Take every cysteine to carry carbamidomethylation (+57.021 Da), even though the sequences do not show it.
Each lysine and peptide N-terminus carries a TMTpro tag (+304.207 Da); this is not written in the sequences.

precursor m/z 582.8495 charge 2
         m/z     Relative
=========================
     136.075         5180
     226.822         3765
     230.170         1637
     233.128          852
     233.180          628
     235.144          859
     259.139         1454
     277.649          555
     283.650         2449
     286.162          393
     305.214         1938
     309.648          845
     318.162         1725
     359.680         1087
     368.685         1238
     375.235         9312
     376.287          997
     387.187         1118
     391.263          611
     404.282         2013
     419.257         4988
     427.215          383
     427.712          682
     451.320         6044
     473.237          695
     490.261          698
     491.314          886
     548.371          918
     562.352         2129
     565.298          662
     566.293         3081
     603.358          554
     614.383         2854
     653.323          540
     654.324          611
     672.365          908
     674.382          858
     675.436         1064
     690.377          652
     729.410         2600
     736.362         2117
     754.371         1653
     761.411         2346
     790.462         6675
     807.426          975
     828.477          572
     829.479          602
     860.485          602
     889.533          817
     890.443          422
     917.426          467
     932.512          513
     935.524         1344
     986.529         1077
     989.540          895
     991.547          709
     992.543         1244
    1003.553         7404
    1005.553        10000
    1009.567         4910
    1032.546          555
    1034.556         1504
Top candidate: VSALDVTR
Confidence: secure, 99%
Runners-up: none found
Modifications: only the fixed ones
Chemical formula: C44[13C]7H90N12[15N]2O16
Bond coverage: 6 of 7
Interpreted peaks: 375.235 y3 +VTR | 490.261 y4 +D | 674.382 y6 +AL | 761.411 y7 +S | 404.282 b1 +V | 491.314 b2 +S | 562.352 b3 +A | 675.436 b4 +L | 790.462 b5 +D | 889.533 b6 +V | 259.139 y2-NH3 | 473.237 y4-NH3 | 376.287 a1 | 387.187 internal SALD | 305.214 intact tag
Probably mixed in: NM[+15.9949]STYVDYK [z=3] - 451.320 y1 | 566.293 b2 | 614.383 y2 | 653.323 b3 | 729.410 y3 | 754.371 b4 | 828.477 y4 | 991.547 y5

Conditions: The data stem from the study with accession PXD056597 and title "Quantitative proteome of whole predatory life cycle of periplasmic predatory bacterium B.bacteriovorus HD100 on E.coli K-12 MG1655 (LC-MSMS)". The sample was prepared from Bdellovibrio bacteriovorus HD100. Sample conditions: strain: HD100 and K-12 MG1655; material: cell pellet; genotype: wild type; medium: Ca/HEPES buffer. For digestion, trypsin was used. Spectrometer: Orbitrap Fusion Lumos.